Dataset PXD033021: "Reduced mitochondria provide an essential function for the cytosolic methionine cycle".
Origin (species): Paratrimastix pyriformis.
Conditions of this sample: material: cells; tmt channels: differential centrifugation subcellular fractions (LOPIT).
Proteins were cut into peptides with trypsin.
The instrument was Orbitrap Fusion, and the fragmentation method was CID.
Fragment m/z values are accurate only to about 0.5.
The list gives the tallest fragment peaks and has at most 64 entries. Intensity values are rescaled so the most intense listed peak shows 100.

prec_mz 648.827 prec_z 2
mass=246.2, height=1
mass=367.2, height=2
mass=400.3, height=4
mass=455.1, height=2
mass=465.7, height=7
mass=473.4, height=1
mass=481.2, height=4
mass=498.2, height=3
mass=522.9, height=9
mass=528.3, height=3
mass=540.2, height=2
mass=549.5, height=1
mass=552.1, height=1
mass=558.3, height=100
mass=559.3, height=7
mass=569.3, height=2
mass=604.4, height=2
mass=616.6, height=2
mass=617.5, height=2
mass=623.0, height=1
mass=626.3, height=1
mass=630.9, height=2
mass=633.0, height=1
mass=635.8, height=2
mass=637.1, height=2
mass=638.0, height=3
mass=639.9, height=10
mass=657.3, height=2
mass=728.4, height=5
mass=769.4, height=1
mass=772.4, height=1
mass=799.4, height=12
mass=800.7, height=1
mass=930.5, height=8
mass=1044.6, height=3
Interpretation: (+229.16)-QAVEAAMNAY - very strong, 99%
Calculated mass: 1295.6383 Da | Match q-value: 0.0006 | Order not fixed by the main ion series: Q1-V3, A9-Y10
Fragment annotation: y3 (367.2); y4-NH3 (481.2); y4 (498.2); b3 (528.3); parent-H2O++ (639.9); b4 (657.3); b5 (728.4); b6 (799.4); b7 (930.5); b8 (1044.6)